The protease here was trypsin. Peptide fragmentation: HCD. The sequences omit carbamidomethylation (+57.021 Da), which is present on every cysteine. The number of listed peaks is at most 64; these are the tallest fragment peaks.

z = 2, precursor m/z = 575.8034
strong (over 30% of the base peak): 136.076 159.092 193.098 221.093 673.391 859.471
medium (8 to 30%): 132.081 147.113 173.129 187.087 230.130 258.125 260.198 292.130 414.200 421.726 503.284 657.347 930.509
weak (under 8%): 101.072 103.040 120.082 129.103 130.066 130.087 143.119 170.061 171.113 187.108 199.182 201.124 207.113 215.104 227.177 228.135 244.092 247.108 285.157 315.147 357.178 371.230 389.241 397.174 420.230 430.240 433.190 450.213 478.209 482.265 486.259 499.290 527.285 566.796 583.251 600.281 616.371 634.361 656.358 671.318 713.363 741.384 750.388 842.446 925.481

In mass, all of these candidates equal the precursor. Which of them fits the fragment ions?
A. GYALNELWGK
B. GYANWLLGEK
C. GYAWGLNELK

Option: C; peptide: GYAWGLNELK. Matched fragment ions of the b and y series: 6 for A, 6 for B and 12 for C.

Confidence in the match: very strong, 99%
Annotation: 129.103 y1-18, 130.087 y1-17, 136.076 imm Y, 143.119 int GL-28, 147.113 y1, 159.092 imm W, 171.113 int GL, 193.098 a2, 221.093 b2, 228.135 int LN, 230.130 int AW-28, 244.092 int NE, 258.125 int AW, 260.198 y2, 285.157 int GLN, 292.130 b3, 315.147 int AWG, 357.178 int LNE, 371.230 y3-18, 389.241 y3, 414.200 int GLNE, 421.726 y7-17^2, 430.240 y7^2, 450.213 a4, 478.209 b4, 486.259 y4-17, 503.284 y4, 566.796 precursor-18^2, 616.371 y5, 656.358 y6-17, 673.391 y6, 842.446 y7-17, 859.471 y7, 930.509 y8